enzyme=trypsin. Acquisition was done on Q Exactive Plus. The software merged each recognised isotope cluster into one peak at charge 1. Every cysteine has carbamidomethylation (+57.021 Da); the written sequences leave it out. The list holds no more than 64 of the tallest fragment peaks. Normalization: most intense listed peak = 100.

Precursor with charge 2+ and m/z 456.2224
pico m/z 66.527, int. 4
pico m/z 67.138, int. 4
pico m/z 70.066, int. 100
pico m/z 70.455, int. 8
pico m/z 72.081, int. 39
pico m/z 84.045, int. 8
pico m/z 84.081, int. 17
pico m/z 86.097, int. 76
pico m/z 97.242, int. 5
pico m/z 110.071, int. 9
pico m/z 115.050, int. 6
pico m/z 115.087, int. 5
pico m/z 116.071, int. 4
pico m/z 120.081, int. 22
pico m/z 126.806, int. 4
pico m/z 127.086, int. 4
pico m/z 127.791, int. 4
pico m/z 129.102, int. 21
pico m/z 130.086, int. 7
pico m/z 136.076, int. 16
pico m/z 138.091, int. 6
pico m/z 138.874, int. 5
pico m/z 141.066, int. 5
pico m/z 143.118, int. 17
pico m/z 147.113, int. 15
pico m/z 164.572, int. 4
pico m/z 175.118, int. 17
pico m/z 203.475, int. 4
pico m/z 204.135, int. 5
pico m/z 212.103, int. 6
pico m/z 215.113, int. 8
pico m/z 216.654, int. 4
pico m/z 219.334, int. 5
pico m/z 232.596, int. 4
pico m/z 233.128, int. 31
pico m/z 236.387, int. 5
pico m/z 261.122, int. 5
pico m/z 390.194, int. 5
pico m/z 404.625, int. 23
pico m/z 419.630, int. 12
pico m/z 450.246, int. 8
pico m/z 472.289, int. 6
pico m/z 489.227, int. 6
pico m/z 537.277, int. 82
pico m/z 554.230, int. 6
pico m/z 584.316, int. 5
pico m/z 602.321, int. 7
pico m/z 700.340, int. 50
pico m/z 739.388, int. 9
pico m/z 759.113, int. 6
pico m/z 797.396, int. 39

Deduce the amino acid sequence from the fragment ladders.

Taking the precursor at m/z 456.2224 with its charge of 2+, we get a neutral mass of 910.430 Da.

y ladder, read from the C-terminal end, beginning with water plus a proton (19.018):
y1 175.118: +156.100 = R
y3 450.246: +275.128 = possibly F + Q, or K + M(+15.99) (order not shown)
y4 537.277: +87.031 = S
y5 700.340: +163.063 = Y
y6 797.396: +97.056 = P
The gap from the last y ion to the whole peptide (MH+) is 114.04, which corresponds to maybe N, or G + G

b series (read from the N-terminus; start 1.007, a proton):
b? 115.050: +114.043 = maybe N, or G + G
b? 212.103: +97.053 = P

These steps get as far as [114.043]PYS[275.128]R, leaving the gaps open.

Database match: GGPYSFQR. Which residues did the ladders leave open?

114.043: GG, 114.043 by calculation
275.128: FQ, 275.127 by calculation
Total: 910.430 Da calculated, 910.430 Da from the precursor.

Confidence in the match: 0.99
Marked peaks: 70.066 is immonium P, 84.045 is immonium Q-NH3, 115.050 is b2, 120.081 is immonium F, 136.076 is immonium Y, 175.118 is y1, 212.103 is b3, 233.128 is internal PY-CO, 261.122 is internal PY, 390.194 is y6-H2O^2, 450.246 is y3, 537.277 is y4, 700.340 is y5, 797.396 is y6